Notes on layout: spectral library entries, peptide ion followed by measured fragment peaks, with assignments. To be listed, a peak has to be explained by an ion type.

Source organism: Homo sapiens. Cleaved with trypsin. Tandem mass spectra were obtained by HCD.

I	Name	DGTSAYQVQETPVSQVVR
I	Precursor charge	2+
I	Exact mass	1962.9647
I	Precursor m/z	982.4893
# m/z Abundance Annotation
101.072 5 imm(Q)
136.076 19 imm(Y)
175.119 25 y1
256.093 5 b3-H2O
274.187 8 y2
292.129 18 internal-YQ
343.125 11 b4-H2O
363.167 8 internal-AYQ
373.257 10 y3
414.162 30 b5-H2O
432.172 16 b5
577.224 17 b6-H2O
588.346 24 y5
595.235 12 b6
705.283 8 b7-H2O
723.294 13 b7
784.468 80 y7
804.350 12 b8-H2O
822.363 12 b8
885.516 55 y8
1014.558 42 y9
1124.605 8 y10-H2O
1142.618 100 y10
1241.688 63 y11
1352.715 11 y12-NH3
1369.745 45 y12
1532.811 18 y13
Estimated probability: 0.99

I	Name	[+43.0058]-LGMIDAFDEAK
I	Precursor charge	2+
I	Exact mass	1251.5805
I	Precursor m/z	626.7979
# m/z Abundance Annotation
120.081 14 imm(F)
129.102 62 a1
147.113 10 y1
157.097 32 b1
187.072 7 internal-DA
189.070 6 internal-GM
214.119 100 b2
218.150 28 y2
229.118 14 internal-ID
245.076 9 internal-DE
263.102 10 internal-FD
300.156 10 internal-IDA
302.153 9 internal-GMI
316.114 7 internal-DEA
329.182 19 y3-H2O
334.140 14 internal-DAF
345.159 18 b3
347.192 17 y3
392.145 14 internal-FDE
417.180 10 internal-GMID
449.166 11 internal-DAFD
462.219 32 y4
463.183 10 internal-AFDE
609.288 25 y5
680.326 33 y6
795.352 66 y7
908.435 38 y8
1096.498 24 y10
Estimated probability: 0.99